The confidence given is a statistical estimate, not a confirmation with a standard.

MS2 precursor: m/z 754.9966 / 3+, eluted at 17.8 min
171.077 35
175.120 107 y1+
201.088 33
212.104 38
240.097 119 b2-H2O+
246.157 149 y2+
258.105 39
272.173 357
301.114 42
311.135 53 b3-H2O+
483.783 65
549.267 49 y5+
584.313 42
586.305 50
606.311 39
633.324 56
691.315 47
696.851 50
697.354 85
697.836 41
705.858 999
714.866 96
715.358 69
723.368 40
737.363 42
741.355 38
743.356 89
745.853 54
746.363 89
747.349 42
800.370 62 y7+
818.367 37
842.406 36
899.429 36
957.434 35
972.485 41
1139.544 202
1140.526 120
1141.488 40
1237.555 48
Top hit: EQAGGDATENFEDVGH[+57.0215]STDAR (very low, 35%)

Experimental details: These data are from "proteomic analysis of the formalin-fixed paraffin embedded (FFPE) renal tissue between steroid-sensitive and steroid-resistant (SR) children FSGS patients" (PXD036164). The sample was obtained from Homo sapiens. Sample details: material: kidney biopsy, formalin-fixed paraffin-embedded; clinical group: focal segmental glomerulosclerosis (children). Proteins were digested with trypsin. How were the spectra acquired? On Q Exactive HF, using HCD.